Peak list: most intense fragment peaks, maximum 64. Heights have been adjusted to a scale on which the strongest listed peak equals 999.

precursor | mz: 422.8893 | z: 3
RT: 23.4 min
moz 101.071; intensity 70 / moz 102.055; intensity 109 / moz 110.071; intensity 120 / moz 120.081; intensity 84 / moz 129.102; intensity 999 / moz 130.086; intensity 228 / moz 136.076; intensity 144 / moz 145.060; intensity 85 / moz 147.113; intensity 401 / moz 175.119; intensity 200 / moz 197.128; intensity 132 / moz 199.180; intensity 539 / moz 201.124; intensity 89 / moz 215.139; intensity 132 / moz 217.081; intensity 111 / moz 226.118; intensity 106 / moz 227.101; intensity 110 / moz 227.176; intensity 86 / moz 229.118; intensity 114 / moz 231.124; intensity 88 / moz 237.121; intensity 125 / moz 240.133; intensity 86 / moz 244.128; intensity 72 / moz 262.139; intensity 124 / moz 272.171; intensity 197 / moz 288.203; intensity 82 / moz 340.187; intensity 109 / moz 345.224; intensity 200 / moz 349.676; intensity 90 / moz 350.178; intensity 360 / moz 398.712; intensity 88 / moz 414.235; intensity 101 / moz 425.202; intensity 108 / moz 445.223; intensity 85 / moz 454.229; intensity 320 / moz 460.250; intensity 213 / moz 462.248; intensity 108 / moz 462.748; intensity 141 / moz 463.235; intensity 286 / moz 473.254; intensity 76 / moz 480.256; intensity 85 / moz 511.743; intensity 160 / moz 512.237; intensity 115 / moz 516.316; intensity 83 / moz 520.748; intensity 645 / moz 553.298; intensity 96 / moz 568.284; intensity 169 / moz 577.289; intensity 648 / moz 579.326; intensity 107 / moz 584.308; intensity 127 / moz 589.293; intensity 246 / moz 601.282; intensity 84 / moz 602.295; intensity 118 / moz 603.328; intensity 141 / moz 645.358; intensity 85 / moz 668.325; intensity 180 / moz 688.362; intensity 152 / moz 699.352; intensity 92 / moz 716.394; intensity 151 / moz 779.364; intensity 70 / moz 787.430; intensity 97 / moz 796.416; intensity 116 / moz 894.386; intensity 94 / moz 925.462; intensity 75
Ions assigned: 147.113 = y1; 262.139 = y2; 425.202 = y3; 553.298 = y4; 668.325 = y5; 796.416 = y6; 398.712 = y6++; 925.462 = y7; 463.235 = y7++; 520.748 = y8++; 577.289 = y9++; 227.176 = b2; 129.102 = y1-H2O; 130.086 = y1-NH3; 244.128 = y2-H2O; 454.229 = y7-H2O++; 511.743 = y8-H2O++; 512.237 = y8-NH3++; 568.284 = y9-H2O++; 199.180 = a2; 201.124 = internal LD-CO; 229.118 = internal LD; 102.055 = imm. E; 136.076 = imm. Y
Best match: LLDEKDKYDK - 0.99
Mods: none | Formula: C56H91N13O20 | Monoisotopic mass: 1265.6503 Da | Precursor error: -3.4 ppm | Share of listed intensity explained: 54% | Bond coverage: 9 of 9 | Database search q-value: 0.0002 | Protein: Cullin family profile domain-containing protein (AXG93_1175s1200, A0A176VMM1) | Precursor neutral mass: 1265.646 Da | Residues whose order the peaks leave open: none

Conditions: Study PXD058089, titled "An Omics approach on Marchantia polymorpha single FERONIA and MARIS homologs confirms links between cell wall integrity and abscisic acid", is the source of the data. The sample originates from Marchantia polymorpha. The sample: run type: fraction series; material: thallus with rhizoids; pooled conditions: Tak-1, Tak-2, Mpfer-1, Mpmri-1; extract: strong cation exchange fractionation; fraction: SCX fraction 8. The digest was prepared with trypsin. The peptide ions were fragmented by HCD; the mass spectrometer was Q Exactive Plus.